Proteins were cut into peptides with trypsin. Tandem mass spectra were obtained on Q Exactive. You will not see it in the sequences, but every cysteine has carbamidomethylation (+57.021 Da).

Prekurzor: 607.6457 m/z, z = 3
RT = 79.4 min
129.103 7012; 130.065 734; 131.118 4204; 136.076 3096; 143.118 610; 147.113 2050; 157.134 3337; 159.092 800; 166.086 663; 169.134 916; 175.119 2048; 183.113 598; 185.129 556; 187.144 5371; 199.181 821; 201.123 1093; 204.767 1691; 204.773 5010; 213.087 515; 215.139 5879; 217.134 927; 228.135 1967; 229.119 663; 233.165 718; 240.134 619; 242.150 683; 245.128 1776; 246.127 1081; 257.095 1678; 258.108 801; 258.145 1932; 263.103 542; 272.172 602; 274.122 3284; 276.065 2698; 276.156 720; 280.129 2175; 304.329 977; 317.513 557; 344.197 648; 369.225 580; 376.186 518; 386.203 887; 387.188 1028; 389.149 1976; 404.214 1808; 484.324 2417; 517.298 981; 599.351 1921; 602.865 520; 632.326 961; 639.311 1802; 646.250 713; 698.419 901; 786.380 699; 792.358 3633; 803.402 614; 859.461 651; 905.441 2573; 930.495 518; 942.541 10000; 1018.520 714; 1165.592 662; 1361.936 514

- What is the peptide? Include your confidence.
  LAANNTAFLLCDIQEK, 99%

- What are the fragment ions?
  {"y1-H2O": 129.103, "y6": 792.358, "a2": 157.134, "y7": 905.441, "y1": 147.113, "internal-LCD": 389.149, "y2-H2O": 258.145, "y3": 404.214, "b7-NH3": 639.311, "y3-NH3": 387.188, "y4": 517.298, "y5": 632.326, "y3-H2O": 386.203, "y2": 276.156, "y8": 1018.520, "b8-NH3": 786.380, "y9": 1165.592, "b8": 803.402, "b2": 185.129}

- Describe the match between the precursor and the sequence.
  Theory gives m/z 607.6452; the error is then +0.8 ppm.

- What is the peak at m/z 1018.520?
  That's y8 at m/z 1018.520, in other words the last 8 residues (LLCDIQEK), charge 1+.

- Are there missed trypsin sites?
  No missed sites.

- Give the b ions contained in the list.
  b2 and b8.